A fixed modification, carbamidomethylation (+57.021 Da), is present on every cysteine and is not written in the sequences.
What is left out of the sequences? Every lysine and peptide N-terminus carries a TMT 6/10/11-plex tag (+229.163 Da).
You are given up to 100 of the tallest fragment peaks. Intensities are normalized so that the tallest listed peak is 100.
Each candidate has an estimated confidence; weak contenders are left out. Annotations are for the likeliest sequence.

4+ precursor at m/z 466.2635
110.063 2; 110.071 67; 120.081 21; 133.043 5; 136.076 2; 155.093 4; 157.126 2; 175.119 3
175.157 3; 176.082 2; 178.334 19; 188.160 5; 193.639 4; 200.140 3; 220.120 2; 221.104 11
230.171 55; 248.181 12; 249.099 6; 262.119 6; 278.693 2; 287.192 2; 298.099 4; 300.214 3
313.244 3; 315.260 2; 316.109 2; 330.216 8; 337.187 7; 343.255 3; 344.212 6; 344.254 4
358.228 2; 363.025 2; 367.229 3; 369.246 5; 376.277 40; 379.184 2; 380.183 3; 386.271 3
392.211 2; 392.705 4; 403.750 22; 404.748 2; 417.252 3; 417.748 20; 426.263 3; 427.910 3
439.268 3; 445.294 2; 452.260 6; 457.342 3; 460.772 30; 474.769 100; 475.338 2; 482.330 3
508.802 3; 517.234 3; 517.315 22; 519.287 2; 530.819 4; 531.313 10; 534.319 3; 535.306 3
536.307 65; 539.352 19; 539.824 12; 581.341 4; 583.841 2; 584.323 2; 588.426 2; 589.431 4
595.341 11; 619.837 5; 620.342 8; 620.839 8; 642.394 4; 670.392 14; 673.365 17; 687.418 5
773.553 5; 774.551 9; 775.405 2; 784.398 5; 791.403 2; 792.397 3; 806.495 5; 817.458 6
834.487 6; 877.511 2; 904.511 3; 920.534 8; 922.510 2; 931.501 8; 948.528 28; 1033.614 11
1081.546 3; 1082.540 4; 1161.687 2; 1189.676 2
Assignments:
376.277: y1 +K
536.307: y2 +C
673.365: y3 +H
337.187: y3++
386.271: b1 +R
193.639: b1++
278.693: b3++ +LG
687.418: b4 +M
344.212: b4++
834.487: b5 +F
417.748: b5++
948.528: b6 +N
474.769: b6++
531.313: b7++ +I
1189.676: b8 +Q
595.341: b8++
519.287: y2-NH3
784.398: y4-NH3
392.705: y4-NH3++
482.330: b2-NH3
539.352: b3-NH3
670.392: b4-NH3
817.458: b5-NH3
931.501: b6-NH3
806.495: a5
920.534: a6
1161.687: a8
262.119: internal-FN
298.099: internal-HC
110.071: immonium H
120.081: immonium F
133.043: immonium C(cam)
230.171: whole tag
Candidate sequences:
1. RLGMFNIQHCK: firm
Theoretical neutral mass: 1861.0221 Da
Precursor mass error: +1.5 ppm
Matched intensity: 62%
Source protein: Alpha-1-antitrypsin (SERPINA1, P01009)
Protein positions: 247-257
Stretches of unproven order: L2-G3

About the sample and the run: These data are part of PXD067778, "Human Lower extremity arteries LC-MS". Species of origin: Homo sapiens. Lower extremity artery tissue from amputations; proteins digested and TMT6-labelled, pooled, analysed by LC-MS/MS on a TripleTOF 5600 with a 95 min gradient, two repeat injections. Protein cleavage by trypsin. Instrument: TripleTOF 5600, HCD.